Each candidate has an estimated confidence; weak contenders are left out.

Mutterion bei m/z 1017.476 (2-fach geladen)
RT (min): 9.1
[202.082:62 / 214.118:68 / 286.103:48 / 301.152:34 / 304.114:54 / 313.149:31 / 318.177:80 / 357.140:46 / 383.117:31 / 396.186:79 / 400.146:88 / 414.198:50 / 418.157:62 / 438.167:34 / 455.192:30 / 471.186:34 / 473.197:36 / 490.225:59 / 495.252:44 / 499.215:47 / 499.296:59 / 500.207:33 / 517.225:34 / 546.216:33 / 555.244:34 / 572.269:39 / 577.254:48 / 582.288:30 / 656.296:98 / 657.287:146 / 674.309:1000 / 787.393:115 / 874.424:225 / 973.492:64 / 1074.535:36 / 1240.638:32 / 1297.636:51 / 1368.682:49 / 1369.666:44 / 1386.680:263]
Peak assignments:
- y3, 318.18
- y5, 490.23
- y6, 577.25
- y7, 674.31
- y8, 787.39
- y9, 874.42
- y10, 973.49
- y11, 1074.54
- y14, 1386.68
- b2, 214.12
- b3, 301.15
- b5, 517.23
- y5-NH3, 473.20
- y7-H2O, 656.30
- y7-NH3, 657.29
- y14-H2O, 1368.68
- y14-NH3, 1369.67
- b5-H2O, 499.22
- internal-NS, 202.08
- internal-SDT-H2O, 286.10
- internal-SDT, 304.11
- internal-PTN, 313.15
- internal-PSGD, 357.14
- internal-PTNT, 414.20
- internal-NSDT, 418.16
- internal-PSGDN, 471.19
Peptide candidates:
1. VNSDTMPTNTVSLPSGDNGK | near certain
Modified residues: none; Chemical formula: C82H136N24O34S; Explained intensity: 82%; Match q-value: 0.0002; Order taken from the database: V1-N2, D4-T5, P7-N9, G16-D17, N18-K20

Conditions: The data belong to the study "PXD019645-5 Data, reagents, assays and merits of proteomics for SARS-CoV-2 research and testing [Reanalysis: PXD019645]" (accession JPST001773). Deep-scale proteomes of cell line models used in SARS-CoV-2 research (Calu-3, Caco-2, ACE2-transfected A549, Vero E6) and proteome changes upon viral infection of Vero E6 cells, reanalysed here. Digestion was done with trypsin. Data were collected on Orbitrap Fusion Lumos.